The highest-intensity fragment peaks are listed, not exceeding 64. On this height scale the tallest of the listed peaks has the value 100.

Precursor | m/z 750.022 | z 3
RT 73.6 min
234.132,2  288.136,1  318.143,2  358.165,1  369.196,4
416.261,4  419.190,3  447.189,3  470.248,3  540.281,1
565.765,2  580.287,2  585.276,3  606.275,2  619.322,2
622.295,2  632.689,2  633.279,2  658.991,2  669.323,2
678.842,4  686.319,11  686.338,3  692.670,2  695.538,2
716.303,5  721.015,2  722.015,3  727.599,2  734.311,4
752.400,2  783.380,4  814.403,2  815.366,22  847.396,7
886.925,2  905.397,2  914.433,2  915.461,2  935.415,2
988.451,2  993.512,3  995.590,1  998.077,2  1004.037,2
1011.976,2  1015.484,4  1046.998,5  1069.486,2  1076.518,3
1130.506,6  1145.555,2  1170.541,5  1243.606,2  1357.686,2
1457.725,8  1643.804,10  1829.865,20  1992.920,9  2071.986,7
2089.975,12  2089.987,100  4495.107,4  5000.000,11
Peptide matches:
1. SAPYGEWTLLDTVETDTHGR	0.99
PTMs: none | Molecular formula: C98H146N26O35 | Calculated monoisotopic mass: 2247.0444 Da | Matched intensity: 68% | Backbone bonds with an ion: 17 of 19 | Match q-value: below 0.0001 | Residues the ladder does not order: H18-R20
Annotated peaks:
369.196 → y(3)
470.248 → y(4)
585.276 → y(5)
686.319 → y(6)
815.366 → y(7)
914.433 → y(8)
1015.484 → y(9)
1130.506 → y(10)
565.765 → y(10)^2
1243.606 → y(11)
622.295 → y(11)^2
678.842 → y(12)^2
1457.725 → y(13)
1643.804 → y(14)
886.925 → y(15)^2
1829.865 → y(16)
1992.920 → y(17)
2089.987 → y(18)
721.015 → y(19)^3
419.190 → b(4)
988.451 → y(17)-17^2
2071.986 → y(18)-18
288.136 → int(WT)
318.143 → int(PYG)
447.189 → int(PYGE)
734.311 → int(PYGEWT)

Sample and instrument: This one is from Adineta vaga. Conditions of this sample: material: whole animal soluble protein extract. Digestion enzyme: trypsin. MS used: timsTOF Pro.